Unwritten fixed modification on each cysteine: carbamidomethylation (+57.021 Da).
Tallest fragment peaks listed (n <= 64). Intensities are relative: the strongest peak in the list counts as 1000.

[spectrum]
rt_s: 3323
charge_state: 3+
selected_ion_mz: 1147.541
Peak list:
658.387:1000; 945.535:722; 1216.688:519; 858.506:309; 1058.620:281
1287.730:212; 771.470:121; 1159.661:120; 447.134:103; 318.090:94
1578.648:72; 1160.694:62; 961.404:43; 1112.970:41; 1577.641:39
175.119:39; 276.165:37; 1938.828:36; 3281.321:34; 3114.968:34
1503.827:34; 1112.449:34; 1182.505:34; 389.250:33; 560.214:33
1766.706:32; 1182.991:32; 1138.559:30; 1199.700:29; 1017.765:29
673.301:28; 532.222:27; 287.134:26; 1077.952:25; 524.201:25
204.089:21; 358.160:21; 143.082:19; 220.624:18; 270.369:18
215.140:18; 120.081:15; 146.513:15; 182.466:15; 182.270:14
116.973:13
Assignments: 120.081 = Imm-F | 175.119 = y1 | 215.140 = int. TL | 276.165 = y2 | 287.134 = int. SQA | 318.090 = b3 | 358.160 = int. DEL | 389.250 = y3 | 447.134 = b4 | 532.222 = a5 | 560.214 = b5 | 658.387 = y6 | 673.301 = b6 | 771.470 = y7 | 858.506 = y8 | 945.535 = y9 | 1058.620 = y10 | 1112.449 = b20 2+ | 1159.661 = y11 | 1182.505 = b22-H2O 2+ | 1182.991 = b22-NH3 2+ | 1216.688 = y12 | 1287.730 = y13 | 1577.641 = b13 | 1578.648 = b13 iso1
Call: SDDELLDDFFHDQSTATSQAGTLSSIPTALTR with an M+1 precursor
Match probability: 0.80
Also possible: SDDELLDDFFHDQSTATSQ[+0.9840]AGTLSSIPTALTR, probability 0.05; none of these, probability 0.15
The extra dalton could be deamidation or an isotope peak.
Protein: E3 ubiquitin-protein ligase HUWE1 (HUWE1, Q7Z6Z7)
Protein positions: 2619-2650
Protein's organism: Homo sapiens
Observed mass: 3439.601 Da (M+1 peak)

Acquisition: Sample from Homo sapiens. Cleavage enzyme: trypsin. The data were collected using HCD fragmentation.